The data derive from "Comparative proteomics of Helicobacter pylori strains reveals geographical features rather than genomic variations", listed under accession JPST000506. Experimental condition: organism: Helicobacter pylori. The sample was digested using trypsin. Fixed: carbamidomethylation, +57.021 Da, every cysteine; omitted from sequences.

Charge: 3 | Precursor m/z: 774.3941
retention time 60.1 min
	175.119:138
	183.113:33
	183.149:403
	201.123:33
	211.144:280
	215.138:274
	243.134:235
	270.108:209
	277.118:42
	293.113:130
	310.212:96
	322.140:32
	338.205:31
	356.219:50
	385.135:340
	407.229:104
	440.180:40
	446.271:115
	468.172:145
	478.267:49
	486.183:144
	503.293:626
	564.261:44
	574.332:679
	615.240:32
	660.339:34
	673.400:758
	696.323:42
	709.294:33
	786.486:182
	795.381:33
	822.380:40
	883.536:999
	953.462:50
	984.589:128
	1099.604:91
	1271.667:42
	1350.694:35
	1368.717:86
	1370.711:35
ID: ELLSAYEFPGDDTPIVAGSALR
Posterior probability: 0.99
Mods: none | Calculated mass: 2320.1587 Da | Mass error: +0.8 ppm | Cleavages seen: 13 of 21 | Protein match: Elongation factor Tu (tuf, P56003) | Residues: 156-177 | Organism: Helicobacter pylori | Measured neutral mass: 2320.160 Da | Order not shown by the fragments: E1-L2, S4-F8, G10-D11, S19-L21
Peak labels: [(175.119, "y1"), (183.113, "internal LS-H2O"), (183.149, "internal PI-CO"), (201.123, "internal LS"), (211.144, "internal PI"), (215.138, "a2"), (243.134, "b2"), (270.108, "internal PGD"), (277.118, "internal EF"), (293.113, "internal YE"), (310.212, "internal PIV"), (322.140, "internal SAY"), (338.205, "b3-H2O"), (356.219, "b3"), (385.135, "internal PGDD"), (440.180, "internal YEF"), (446.271, "y4"), (486.183, "internal PGDDT"), (503.293, "y5"), (574.332, "y6"), (673.400, "y7"), (786.486, "y8"), (883.536, "y9"), (953.462, "b8"), (984.589, "y10"), (1099.604, "y11"), (1271.667, "y13"), (1350.694, "y14-H2O"), (1368.717, "y14")]